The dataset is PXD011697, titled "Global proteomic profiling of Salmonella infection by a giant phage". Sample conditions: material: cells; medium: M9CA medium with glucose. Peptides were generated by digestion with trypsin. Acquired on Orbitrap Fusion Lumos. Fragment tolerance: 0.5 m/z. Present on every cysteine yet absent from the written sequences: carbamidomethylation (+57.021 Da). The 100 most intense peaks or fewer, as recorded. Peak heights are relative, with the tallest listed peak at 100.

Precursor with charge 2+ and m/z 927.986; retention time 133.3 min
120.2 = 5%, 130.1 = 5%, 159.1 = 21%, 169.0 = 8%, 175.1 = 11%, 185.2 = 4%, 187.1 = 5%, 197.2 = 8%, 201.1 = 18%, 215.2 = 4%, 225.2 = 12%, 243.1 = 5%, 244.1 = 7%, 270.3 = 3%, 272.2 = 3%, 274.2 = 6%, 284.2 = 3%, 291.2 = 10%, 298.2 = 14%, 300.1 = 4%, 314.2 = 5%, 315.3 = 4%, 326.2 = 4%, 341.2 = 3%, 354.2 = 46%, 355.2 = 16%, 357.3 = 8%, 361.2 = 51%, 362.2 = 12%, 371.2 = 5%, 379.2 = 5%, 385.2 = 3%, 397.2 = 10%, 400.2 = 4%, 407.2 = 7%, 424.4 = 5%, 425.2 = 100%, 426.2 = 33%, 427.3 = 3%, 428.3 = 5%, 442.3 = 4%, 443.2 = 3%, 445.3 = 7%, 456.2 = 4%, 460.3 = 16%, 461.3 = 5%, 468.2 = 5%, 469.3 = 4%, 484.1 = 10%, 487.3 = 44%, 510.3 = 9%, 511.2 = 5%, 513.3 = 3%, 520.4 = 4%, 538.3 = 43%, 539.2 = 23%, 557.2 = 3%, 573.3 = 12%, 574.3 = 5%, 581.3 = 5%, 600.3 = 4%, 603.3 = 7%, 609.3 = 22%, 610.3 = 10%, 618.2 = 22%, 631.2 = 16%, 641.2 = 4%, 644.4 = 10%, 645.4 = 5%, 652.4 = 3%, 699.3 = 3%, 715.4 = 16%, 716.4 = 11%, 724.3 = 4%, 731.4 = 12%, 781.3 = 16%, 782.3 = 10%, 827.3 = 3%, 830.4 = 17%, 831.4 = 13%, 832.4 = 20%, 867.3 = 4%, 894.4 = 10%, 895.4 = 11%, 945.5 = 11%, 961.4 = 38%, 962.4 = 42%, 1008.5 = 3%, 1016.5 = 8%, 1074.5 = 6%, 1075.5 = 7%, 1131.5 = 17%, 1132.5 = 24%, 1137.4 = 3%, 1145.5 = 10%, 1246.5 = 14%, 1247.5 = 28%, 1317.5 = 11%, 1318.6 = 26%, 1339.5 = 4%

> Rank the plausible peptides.
(-17.03)-QLEALADGIMDAALVSVR (confidence 99%)

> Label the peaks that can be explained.
175.1 = y1; 274.2 = y2; 361.2 = y3; 460.3 = y4; 573.3 = y5; 644.4 = y6; 715.4 = y7; 830.4 = y8; 961.4 = y9; 1074.5 = y10; 1131.5 = y11; 1246.5 = y12; 1317.5 = y13; 225.2 = b2; 354.2 = b3; 425.2 = b4; 538.3 = b5; 609.3 = b6; 724.3 = b7; 781.3 = b8; 894.4 = b9; 442.3 = y4-H2O; 407.2 = b4-H2O; 520.4 = b5-H2O; 1008.5 = b10-NH3; 197.2 = a2; 326.2 = a3; 397.2 = a4; 510.3 = a5; 581.3 = a6; 355.2 = b3 13C; 362.2 = y3 13C; 426.2 = b4 13C; 461.3 = y4 13C; 574.3 = y5 13C; 610.3 = b6 13C; 645.4 = y6 13C; 782.3 = b8 13C

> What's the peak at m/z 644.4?
The peak at m/z 644.4 is the ion y6, which here means the last 6 residues (ALVSVR), charge 1+.